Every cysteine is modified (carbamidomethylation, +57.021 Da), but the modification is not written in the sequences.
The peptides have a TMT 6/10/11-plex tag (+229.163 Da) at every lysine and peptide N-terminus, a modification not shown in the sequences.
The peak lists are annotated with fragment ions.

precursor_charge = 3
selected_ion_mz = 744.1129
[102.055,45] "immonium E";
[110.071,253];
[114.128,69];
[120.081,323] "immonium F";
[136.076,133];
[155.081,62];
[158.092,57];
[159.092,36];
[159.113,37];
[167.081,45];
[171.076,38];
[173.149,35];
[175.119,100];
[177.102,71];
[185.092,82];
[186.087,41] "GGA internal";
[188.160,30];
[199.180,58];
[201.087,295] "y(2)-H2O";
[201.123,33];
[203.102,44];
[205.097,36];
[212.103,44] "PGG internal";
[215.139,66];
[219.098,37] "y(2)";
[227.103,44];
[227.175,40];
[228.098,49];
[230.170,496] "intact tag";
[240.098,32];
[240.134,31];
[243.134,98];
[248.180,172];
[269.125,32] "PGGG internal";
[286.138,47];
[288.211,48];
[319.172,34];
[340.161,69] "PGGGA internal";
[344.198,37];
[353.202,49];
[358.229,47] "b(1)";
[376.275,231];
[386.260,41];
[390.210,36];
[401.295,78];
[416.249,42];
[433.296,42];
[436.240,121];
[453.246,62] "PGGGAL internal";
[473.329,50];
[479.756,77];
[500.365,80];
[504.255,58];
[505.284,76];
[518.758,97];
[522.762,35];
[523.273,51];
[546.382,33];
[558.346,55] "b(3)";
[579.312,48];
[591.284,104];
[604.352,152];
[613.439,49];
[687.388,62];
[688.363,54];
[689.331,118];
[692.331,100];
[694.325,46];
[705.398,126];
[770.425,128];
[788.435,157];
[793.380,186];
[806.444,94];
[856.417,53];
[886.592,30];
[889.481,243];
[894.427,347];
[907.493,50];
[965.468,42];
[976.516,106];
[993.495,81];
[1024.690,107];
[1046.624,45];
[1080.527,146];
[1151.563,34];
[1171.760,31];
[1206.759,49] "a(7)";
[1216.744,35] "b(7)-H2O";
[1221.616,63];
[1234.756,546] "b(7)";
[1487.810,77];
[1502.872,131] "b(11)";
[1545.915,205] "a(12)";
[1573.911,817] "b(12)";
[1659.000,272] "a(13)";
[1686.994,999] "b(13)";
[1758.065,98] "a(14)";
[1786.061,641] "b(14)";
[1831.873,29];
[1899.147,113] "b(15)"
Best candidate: QSLFATKPGGGALVLLEA
Assignment confidence: 0.95
Theoretical neutral mass: 2229.3138 Da
Error: +1.4 ppm
Explained intensity: 48%
Backbone bonds with an ion: 9 of 17
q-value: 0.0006
From protein: N-acetylgalactosamine kinase (GALK2, Q01415)
Location: 441-458
Species: Homo sapiens
Observed mass: 2229.317 Da
Stretches of unproven order: S2-L3, F4-K7, P8-G11, E17-A18

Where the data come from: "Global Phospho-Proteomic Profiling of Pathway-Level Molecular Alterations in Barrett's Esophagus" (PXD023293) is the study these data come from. Sample: Homo sapiens. Experimental condition: material: esophageal biopsy; multiplexed: Barrett's esophagus, paired adjacent normal and non-Barrett's control biopsies. Digestion enzyme: trypsin. The data come from Q Exactive HF-X. Fragment peaks have been charge-reduced to 1+ wherever their charge could be determined.